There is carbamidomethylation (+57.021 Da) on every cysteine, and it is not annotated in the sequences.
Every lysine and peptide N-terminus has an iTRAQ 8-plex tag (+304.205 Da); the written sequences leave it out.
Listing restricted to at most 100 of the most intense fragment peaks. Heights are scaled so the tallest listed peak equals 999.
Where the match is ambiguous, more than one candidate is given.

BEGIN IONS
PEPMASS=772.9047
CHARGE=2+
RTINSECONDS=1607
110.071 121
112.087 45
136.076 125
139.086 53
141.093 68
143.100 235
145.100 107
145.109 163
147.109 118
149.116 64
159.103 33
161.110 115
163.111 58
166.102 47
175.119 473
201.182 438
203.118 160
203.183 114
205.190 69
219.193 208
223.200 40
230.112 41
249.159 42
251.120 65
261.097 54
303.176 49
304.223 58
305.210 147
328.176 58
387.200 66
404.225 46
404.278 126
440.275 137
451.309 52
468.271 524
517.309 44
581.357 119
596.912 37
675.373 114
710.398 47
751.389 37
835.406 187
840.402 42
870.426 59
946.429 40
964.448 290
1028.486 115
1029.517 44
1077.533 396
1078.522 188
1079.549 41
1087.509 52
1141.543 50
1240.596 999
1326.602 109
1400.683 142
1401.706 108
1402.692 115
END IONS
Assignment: YLECSALTQR
Confidence: 99%
Modified residues: only the fixed ones; Elemental formula: C59[13C]7H109N18[15N]O21S; Intensity explained: 39%; Bonds covered: 8 of 9; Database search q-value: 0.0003; Protein match: small monomeric GTPase (A0A0K0YD76); Protein positions: 154-163
Assigned peaks: y1 at 175.119, y2 at 303.176, y3 at 404.225, y4 at 517.309, y6 at 675.373, y7 at 835.406, y8 at 964.448, y9 at 1077.533, b1 at 468.271, b2 at 581.357, b3 at 710.398, b4 at 870.426, b6 at 1028.486, y3-NH3 at 387.200, y8-H2O at 946.429, a1 at 440.275, immonium R-NH3 at 112.087, immonium Y at 136.076, tag ion at 305.210

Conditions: The protease used was trypsin. These spectra were measured on Q Exactive.